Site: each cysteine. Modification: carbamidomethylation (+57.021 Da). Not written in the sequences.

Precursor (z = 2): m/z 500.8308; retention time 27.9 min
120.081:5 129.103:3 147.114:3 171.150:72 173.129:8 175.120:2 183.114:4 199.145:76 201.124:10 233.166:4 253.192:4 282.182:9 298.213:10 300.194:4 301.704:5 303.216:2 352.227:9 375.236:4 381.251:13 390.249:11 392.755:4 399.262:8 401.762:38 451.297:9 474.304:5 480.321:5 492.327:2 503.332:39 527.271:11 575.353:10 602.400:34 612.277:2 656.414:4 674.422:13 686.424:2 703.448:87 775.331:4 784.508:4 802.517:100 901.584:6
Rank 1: VVVTVISRK
Match probability: 99%
PTMs: none | Source protein: Villin-like protein (VILL, O15195) | Stretches of unproven order: none
Peaks accounted for:
120.081 5 none
129.103 3 y1-H2O+
147.114 3 y1+
171.150 72 a2+
173.129 8 internal VT-CO
175.120 2 none
183.114 4 internal VT-H2O
199.145 76 b2+
201.124 10 internal VT
233.166 4 none
253.192 4 none
282.182 9 internal VVT-H2O
298.213 10 b3+
300.194 4 internal VVT
301.704 5 y5++
303.216 2 y2+
352.227 9 y6++
375.236 4 none
381.251 13 b4-H2O+
390.249 11 y3+
392.755 4 y7-H2O++
399.262 8 b4+
401.762 38 y7++
451.297 9 y8++
474.304 5 none
480.321 5 b5-H2O+
492.327 2 none
503.332 39 y4+
527.271 11 none
575.353 10 none
602.400 34 y5+
612.277 2 none
656.414 4 none
674.422 13 none
686.424 2 y6-NH3+
703.448 87 y6+
775.331 4 none
784.508 4 y7-H2O+
802.517 100 y7+
901.584 6 y8+

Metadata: The origin of the sample is Homo sapiens. Digestion was done with trypsin. Precursor fragmentation: HCD.